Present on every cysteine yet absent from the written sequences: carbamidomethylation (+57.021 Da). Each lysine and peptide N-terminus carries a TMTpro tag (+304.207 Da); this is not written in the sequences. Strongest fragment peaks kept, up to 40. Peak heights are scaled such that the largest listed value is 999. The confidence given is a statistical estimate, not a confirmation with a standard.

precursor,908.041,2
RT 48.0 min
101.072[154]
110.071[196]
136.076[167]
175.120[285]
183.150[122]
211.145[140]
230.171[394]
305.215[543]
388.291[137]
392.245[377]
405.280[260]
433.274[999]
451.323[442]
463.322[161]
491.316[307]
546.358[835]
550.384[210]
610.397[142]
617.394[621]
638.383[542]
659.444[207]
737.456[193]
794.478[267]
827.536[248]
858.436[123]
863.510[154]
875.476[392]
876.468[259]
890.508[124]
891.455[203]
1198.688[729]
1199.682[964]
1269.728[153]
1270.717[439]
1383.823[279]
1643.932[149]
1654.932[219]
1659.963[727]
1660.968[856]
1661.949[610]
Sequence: QLAPLLPSLASSASR (0.90)
Calculated monoisotopic mass: 1814.0586 Da | Backbone bonds with an ion: 6 of 14 | Protein match: Heterogeneous nuclear ribonucleoprotein D-like (Hnrnpdl, D3YTQ3) | Position in protein: 37-51 | Taxon: Mus musculus | Neutral mass: 1814.067 Da | Residues whose order the peaks leave open: P4-L5, P7-S14
Explained peaks: y1 (175.120); y9 (875.476); y12 (1198.688); y13 (1269.728); b1 (433.274); b2 (546.358); b3 (617.394); b5 (827.536); y9-17 (858.436); a1 (405.280); imm(Q) (101.072); tag ion (305.215); y12 isotope (1199.682)

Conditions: The biological material was derived from Mus musculus. Conditions of this sample: material: medial prefrontal cortex. Digestion protease: trypsin. The experiment used Orbitrap Fusion Lumos as its mass spectrometer.